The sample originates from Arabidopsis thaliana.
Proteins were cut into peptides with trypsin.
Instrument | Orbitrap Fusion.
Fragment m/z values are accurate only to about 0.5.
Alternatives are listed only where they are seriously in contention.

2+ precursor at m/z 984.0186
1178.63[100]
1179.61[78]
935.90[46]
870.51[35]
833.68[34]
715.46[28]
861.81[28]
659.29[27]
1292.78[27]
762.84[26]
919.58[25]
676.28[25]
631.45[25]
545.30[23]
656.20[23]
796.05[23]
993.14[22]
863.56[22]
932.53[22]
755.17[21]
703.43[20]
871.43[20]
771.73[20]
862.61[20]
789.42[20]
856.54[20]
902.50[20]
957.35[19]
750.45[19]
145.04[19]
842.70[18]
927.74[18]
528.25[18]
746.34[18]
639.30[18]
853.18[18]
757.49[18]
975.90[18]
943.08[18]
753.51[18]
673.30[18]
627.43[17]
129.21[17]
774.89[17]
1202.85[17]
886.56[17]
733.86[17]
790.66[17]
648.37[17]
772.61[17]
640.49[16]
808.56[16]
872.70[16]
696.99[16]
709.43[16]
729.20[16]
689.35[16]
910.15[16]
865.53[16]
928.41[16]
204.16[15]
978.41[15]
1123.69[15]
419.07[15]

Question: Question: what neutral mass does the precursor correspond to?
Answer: Computed: 1966.023 Da. Method: (m/z − 1.00728) × 2.

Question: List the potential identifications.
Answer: IMGPNYIPGEKKDLYTK
Confidence: 98%

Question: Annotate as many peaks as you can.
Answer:
y10: 1178.63
y10 iso1: 1179.61
y14^2: 833.68
b6-17: 659.29
b6: 676.28
b7: 789.42
y6-17: 750.45
y16^2: 927.74
y5: 639.30
b8: 886.56
a6: 648.37